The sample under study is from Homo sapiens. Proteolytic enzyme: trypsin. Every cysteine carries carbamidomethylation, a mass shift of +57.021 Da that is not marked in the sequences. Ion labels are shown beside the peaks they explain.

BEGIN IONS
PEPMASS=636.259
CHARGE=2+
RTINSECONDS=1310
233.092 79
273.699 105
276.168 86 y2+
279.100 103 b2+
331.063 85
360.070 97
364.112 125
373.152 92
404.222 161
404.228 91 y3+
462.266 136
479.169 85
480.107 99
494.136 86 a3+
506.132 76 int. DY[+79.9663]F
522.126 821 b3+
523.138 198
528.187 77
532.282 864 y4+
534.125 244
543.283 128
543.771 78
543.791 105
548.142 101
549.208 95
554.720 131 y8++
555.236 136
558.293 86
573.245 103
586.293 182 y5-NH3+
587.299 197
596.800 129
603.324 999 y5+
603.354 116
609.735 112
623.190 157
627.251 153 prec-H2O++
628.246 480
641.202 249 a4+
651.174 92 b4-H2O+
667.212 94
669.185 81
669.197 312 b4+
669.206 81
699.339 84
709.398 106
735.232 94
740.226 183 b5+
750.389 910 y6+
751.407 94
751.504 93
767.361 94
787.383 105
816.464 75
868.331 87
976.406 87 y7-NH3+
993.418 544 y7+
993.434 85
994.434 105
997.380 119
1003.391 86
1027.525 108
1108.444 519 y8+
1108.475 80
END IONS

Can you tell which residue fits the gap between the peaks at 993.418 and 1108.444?
That is a gap of 115.026, so it matches aspartate (D) (residue mass 115.027).

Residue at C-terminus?
It is arginine (R).

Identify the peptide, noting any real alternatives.
YDY[+79.9663]FAQQTR
Reliability: 99%